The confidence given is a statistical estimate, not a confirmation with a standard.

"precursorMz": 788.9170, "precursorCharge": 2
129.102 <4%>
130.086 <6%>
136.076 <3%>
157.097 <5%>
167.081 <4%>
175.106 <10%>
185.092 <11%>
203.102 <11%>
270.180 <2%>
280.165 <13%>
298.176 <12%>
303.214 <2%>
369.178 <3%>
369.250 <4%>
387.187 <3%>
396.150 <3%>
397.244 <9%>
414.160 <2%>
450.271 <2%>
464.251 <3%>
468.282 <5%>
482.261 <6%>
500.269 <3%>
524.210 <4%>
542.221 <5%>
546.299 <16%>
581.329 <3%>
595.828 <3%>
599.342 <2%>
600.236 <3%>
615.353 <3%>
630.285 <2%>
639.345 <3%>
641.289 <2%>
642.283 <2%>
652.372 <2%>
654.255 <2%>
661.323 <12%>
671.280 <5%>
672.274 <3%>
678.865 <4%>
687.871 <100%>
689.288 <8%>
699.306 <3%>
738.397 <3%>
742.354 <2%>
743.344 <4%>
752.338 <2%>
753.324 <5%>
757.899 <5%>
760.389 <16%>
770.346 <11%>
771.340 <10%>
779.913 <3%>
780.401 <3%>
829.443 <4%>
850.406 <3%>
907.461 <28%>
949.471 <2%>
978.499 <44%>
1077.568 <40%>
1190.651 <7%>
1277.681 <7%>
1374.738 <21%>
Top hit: TTPSIVAFVDGGERK
Posterior probability: 99%
Monoisotopic mass: 1575.8257 Da
Error: -3.9 ppm
Share of listed intensity explained: 78%
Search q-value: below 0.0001
From protein: Chaperone protein DnaK (dnaK, A0A6N2W131)
Neutral mass: 1575.819 Da
Residues the ladder does not order: G11-E13, R14-K15
Ions assigned: 129.102: y1-H2O, 130.086: y1-NH3, 175.106: a2, 185.092: b2-H2O, 203.102: b2, 280.165: internal PSI-H2O, 298.176: internal PSI, 303.214: y2, 369.178: b4-H2O, 387.187: b4, 397.244: internal PSIV, 468.282: internal PSIVA, 482.261: b5-H2O, 500.269: b5, 546.299: y5, 581.329: b6-H2O, 595.828: y11²⁺, 599.342: b6, 615.353: internal PSIVAF, 639.345: y12²⁺, 652.372: b7-H2O, 661.323: y6, 678.865: y13-H2O²⁺, 687.871: y13²⁺, 738.397: y14²⁺, 760.389: y7, 779.913: parent-H2O²⁺, 780.401: parent-NH3²⁺, 907.461: y8, 978.499: y9, 1077.568: y10, 1190.651: y11, 1277.681: y12, 1374.738: y13

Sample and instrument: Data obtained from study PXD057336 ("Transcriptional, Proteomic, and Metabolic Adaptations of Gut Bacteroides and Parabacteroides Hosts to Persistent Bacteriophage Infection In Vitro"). The digest was prepared with trypsin. The instrument was Orbitrap Exploris 480, and the fragmentation method was HCD.